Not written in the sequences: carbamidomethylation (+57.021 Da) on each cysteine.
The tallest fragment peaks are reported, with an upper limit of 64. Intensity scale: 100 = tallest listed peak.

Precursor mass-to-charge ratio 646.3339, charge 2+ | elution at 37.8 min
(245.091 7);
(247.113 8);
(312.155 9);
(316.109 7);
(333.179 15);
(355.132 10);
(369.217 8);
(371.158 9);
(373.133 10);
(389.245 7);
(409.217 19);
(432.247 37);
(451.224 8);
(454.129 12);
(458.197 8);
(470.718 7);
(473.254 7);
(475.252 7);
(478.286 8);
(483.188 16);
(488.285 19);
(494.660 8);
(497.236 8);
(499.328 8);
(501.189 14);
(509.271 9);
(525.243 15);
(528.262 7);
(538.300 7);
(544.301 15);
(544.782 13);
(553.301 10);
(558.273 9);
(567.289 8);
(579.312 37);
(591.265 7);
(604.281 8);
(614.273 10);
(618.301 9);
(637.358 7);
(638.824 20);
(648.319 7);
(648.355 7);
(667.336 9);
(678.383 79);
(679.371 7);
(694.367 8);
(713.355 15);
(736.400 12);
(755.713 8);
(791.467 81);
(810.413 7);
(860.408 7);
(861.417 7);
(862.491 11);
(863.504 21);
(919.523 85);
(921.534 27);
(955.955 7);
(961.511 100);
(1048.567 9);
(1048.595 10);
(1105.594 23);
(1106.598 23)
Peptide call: DAGEGALVFVEGK (confidence 99%)
Elemental formula: C57H90N14O20 | Monoisotopic mass: 1290.6456 Da | Bonds covered: 9 of 12 | Protein match: UDP-3-O-acylglucosamine N-acyltransferase (lpxD, P0C111) | Location: 44-56 | Neutral mass: 1290.653 Da | Residues whose order the peaks leave open: D1-A2, E11-K13
Identified fragments: 333.18 (y3); 373.13 (b4); 432.25 (y4); 475.25 (VFVE internal); 483.19 (b6-H2O); 501.19 (b6); 544.30 (y11-H2O++); 544.78 (y11-NH3++); 553.30 (y11++); 579.31 (y5); 614.27 (b7); 678.38 (y6); 713.36 (b8); 791.47 (y7); 860.41 (b9); 861.42 (b9 M+1); 862.49 (y8); 919.52 (y9); 1048.57 (y10); 1105.59 (y11); 1106.60 (y11 M+1)

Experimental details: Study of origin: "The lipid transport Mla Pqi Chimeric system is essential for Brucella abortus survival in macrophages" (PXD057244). Taxonomy: Brucella abortus. Cells lysed with DDM buffer and sonicated; avidin blocking; MpcA-StrepTag affinity purification on MagStrep XT beads; FASP tryptic digestion; LC-MS/MS on a timsTOF Pro. Sample conditions: material: cell lysate; extract: Strep-tag affinity pull-down of MpcA (MagStrep XT beads). The digesting enzyme was trypsin. MS instrument: timsTOF Pro.